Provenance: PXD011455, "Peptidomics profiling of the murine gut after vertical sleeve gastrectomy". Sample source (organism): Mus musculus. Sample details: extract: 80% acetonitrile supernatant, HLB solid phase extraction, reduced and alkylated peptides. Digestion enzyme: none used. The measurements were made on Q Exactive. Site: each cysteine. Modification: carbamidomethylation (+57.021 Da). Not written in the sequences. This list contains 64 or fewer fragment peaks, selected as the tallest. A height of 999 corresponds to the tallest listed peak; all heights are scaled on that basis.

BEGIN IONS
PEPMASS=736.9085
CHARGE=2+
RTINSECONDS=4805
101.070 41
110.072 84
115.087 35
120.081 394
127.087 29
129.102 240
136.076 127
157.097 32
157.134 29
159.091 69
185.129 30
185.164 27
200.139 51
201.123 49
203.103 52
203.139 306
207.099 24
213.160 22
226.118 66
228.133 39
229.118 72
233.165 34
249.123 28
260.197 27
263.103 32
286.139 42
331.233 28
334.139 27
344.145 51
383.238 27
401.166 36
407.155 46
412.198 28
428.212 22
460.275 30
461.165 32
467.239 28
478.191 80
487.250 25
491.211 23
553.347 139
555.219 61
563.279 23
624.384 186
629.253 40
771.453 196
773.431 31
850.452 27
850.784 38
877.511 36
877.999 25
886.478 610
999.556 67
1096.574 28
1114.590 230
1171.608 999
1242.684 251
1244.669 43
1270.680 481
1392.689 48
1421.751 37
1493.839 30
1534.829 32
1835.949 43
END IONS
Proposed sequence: [+42.0106]-ALRVAAFDLDGVLA
ID confidence: very high
Calculated mass: 1471.8035 Da | Mass error: -0.7 ppm | Intensity explained: 75% | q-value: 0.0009 | From protein: Bifunctional epoxide hydrolase 2 (Ephx2, P34914) | Position in protein: 2-15 | Taxon: Mus musculus | Observed mass: 1471.802 Da
Labelled peaks:
y(2) +LA	203.139
b(3) +[+42.0106]-ALR	383.238
b(5) +VA	553.347
b(6) +A	624.384
b(7) +F	771.453
b(8) +D	886.478
b(9) +L	999.556
b(10) +D	1114.590
b(11) +G	1171.608
b(12) +V	1270.680
y(2)-18	185.129
b(10)-18	1096.574
a(12)	1242.684
internal-GV-28	129.102
internal-GV	157.097
internal-VL-28	185.164
internal-DL-28	201.123
internal-VL	213.160
internal-DL	229.118
internal-FD	263.103
internal-LDG	286.139
internal-AFD	334.139
internal-DLD	344.145
internal-DLDG	401.166
internal-FDLD	491.211
immonium F	120.081